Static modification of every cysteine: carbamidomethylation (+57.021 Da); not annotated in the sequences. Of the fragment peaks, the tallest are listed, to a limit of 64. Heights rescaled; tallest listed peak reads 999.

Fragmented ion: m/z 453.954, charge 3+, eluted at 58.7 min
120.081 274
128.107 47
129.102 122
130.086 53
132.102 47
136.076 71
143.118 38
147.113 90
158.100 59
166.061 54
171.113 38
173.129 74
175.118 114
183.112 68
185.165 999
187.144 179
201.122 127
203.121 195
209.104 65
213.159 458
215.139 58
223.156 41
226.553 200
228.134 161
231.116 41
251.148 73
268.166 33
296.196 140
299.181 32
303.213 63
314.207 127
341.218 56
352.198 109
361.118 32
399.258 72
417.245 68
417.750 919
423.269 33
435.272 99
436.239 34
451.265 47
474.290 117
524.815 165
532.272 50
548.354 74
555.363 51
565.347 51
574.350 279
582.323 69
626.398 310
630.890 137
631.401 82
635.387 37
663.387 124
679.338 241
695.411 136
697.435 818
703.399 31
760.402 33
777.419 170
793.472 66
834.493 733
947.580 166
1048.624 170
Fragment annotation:
132.10 y1
399.26 y4
555.36 y5
626.40 y6
697.44 y7
834.49 y8
417.75 y8(2+)
947.58 y9
474.29 y9(2+)
1048.62 y10
524.82 y10(2+)
574.35 y11(2+)
630.89 y12(2+)
213.16 b2
565.35 y11-H2O(2+)
185.17 a2
143.12 int(GI-CO)
171.11 int(GI)
173.13 int(VT-CO)
183.11 int(VT-H2O)
187.14 int(TI-CO)
201.12 int(VT)
209.10 int(HA)
215.14 int(TI)
223.16 int(IH-CO)
251.15 int(IH)
268.17 int(PGI)
296.20 int(LVT-H2O)
299.18 int(AAR)
314.21 int(LVT)
352.20 int(TIH)
436.24 int(HAAR)
451.27 int(VTIH)
ID: VLVTIHAARPGIL (0.99)
PTMs: none
Formula: C63H110N18O15
Calculated monoisotopic mass: 1358.8398 Da
Backbone bonds with an ion: 10 of 12
From protein: Small ribosomal subunit protein uS3 (rpsC, H9UD91)
Location: 64-76
Species: Fervidobacterium pennivorans
Specificity: one end was not made by the enzyme
Stretches of unproven order: P10-I12

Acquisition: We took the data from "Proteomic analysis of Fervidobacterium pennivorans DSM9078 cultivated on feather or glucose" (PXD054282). organism=Fervidobacterium pennivorans DSM 9078. Experimental condition: strain: DSM 9078; genome: CP003260. Peptides were generated by digestion with trypsin. Acquisition instrument: Orbitrap Exploris 480.